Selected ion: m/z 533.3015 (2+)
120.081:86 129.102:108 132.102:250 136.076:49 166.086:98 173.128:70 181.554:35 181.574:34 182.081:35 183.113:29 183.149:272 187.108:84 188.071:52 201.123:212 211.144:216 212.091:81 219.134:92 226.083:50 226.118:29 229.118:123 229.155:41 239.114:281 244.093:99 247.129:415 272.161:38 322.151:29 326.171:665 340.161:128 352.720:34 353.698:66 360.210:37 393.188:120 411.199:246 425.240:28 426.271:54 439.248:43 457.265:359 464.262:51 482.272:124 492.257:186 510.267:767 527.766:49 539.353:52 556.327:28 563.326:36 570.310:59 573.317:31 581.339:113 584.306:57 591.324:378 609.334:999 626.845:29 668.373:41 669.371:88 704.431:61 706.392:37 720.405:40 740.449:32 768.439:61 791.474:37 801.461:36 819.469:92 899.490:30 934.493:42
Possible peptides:
  THTAVVPLDL 0.99
Monoisotopic mass: 1064.5866 Da | Mass error: +1.7 ppm | Share of listed intensity explained: 74% | Protein match: Isoform B of Solute carrier family 25 member 3 (SLC25A3, Q00325-2) | Residues: 78-87 | Species: Homo sapiens | Measured neutral mass: 1064.588 Da | Residues whose order the peaks leave open: T1-H2
Labelled peaks:
609.334 b6
510.267 b5
326.171 PLD internal
247.129 y2
591.324 b6-H2O
457.265 y4
239.114 b2
183.149 PL-CO internal
132.102 y1
411.199 b4
211.144 PL internal
492.257 b5-H2O
340.161 b3
482.272 a5
229.118 y2-H2O
393.188 b4-H2O
581.339 a6
819.469 b8
353.698 b7++
934.493 b9
272.161 TAV internal
360.210 y3
706.392 b7
791.474 a8
801.461 b8-H2O
322.151 b3-H2O
425.240 VPLD internal

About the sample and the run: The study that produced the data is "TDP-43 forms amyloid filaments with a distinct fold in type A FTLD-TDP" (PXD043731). Organism(s): Homo sapiens. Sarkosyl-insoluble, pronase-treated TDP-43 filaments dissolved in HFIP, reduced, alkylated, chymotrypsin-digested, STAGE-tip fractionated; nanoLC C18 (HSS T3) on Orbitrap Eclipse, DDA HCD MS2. The enzyme used for digestion was chymotrypsin. Peptides were fragmented with HCD and the spectra were recorded on Orbitrap Eclipse.